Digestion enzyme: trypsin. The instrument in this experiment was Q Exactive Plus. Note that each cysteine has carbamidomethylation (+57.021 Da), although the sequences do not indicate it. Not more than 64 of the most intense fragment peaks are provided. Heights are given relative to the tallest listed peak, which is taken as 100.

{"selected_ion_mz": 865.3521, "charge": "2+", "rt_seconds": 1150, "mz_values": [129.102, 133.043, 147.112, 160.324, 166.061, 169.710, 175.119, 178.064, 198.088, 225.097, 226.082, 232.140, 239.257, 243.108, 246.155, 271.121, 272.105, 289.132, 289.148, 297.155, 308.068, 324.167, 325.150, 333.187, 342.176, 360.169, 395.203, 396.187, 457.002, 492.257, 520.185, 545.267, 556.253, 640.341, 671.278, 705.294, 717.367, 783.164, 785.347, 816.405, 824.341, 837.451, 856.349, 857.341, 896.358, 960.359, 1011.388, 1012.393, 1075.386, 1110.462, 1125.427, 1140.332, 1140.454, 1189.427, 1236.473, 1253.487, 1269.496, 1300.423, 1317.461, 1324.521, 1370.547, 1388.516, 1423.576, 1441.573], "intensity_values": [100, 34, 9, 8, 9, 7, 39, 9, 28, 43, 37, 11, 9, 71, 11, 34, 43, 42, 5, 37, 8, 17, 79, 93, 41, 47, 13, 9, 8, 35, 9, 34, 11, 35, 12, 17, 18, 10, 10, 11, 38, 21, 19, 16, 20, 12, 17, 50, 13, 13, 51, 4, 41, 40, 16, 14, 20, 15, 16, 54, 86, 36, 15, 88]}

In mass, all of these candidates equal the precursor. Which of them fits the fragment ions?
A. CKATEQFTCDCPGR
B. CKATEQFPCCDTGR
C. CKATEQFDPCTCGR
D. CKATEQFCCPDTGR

CKATEQFCCPDTGR, candidate D. In terms of matched b and y ions, the counts are 10 for A, 11 for B, 10 for C and 13 for D.

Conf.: probable
Fragment matches: y3 (333.19); y12 (1441.57); y11 (1370.55); y8 (1012.39); b3 (360.17); b2-NH3 (272.11); b2 (289.13); y9 (1140.45); y1 (175.12); y5 (545.27); a1 (133.04); b2-H2O (271.12); y10 (1269.50); parent-H2O(2+) (856.35); y6 (705.29); y12-H2O (1423.58); y2 (232.14); y13(2+) (785.35)